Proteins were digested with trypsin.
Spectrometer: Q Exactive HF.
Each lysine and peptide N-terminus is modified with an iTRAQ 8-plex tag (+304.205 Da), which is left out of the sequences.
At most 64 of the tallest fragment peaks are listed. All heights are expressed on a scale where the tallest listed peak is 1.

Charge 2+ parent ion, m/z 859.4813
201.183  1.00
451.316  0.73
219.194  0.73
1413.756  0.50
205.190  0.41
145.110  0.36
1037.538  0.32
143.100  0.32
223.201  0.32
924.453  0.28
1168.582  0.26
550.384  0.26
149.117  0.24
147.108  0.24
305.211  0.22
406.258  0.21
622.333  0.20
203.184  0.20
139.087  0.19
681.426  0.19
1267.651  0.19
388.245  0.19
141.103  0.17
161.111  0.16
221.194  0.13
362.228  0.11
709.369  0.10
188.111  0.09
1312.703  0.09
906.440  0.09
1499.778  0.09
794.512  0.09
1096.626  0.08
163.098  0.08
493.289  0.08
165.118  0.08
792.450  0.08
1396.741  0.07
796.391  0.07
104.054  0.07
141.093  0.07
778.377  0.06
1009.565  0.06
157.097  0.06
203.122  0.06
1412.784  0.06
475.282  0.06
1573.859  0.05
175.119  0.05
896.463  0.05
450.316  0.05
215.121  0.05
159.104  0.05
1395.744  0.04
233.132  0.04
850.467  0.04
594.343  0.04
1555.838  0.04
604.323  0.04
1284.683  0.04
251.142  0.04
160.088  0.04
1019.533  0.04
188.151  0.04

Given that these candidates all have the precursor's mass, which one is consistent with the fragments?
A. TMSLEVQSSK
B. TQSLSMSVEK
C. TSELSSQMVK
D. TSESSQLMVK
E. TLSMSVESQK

D, which is TSESSQLMVK.

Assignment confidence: near certain
Marked peaks:
104.05,M immonium
305.21,intact tag
406.26,b1
451.32,y1
475.28,b2-18
493.29,b2
550.38,y2
594.34,a3
604.32,b3-18
622.33,b3
681.43,y3
709.37,b4
778.38,b5-18
794.51,y4
796.39,b5
850.47,p-18^2
896.46,a6
906.44,b6-18
924.45,b6
1019.53,b7-18
1037.54,b7
1096.63,y7
1168.58,b8
1267.65,b9
1312.70,y9